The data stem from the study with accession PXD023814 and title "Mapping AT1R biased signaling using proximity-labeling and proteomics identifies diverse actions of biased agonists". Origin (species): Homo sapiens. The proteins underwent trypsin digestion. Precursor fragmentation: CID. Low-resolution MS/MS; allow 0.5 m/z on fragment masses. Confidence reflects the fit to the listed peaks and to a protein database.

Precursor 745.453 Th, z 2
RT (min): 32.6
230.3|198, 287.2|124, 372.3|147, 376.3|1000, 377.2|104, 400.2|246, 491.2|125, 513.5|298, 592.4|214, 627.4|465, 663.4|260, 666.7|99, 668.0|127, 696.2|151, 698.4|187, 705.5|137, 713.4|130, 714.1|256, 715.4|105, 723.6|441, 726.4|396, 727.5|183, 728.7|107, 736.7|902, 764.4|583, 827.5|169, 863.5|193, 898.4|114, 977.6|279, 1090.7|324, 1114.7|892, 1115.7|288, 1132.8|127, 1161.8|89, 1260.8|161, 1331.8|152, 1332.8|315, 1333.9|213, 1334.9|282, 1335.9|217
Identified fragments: y1 at 376.3; precursor-H2O++ at 736.7; b9 at 1114.7; y5 at 764.4; b4 at 627.4; b5 at 726.4; y8 at 1090.7; b3 at 513.5; b9 M+1 at 1115.7; y7 at 977.6; y4 at 663.4; b2 at 400.2; y3 at 592.4; y6 at 863.5; a5 at 698.4; b5 M+1 at 727.5; b6 at 827.5; a2 at 372.3; y2 at 491.2; b1 at 287.2; y1 M+1 at 377.2
Candidates:
1. (+229.16)-GILNVTATDK(+229.16) [near certain]
PTMs: a TMT 6/10/11-plex tag on the N-terminus and a TMT 6/10/11-plex tag on K10 | Calculated mass: 1488.8917 Da | Matched intensity: 68% | Backbone bonds with an ion: 9 of 9 | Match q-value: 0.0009 | Precursor neutral mass: 1488.891 Da | Termini: one end was not made by the enzyme | Order not fixed by the main ion series: none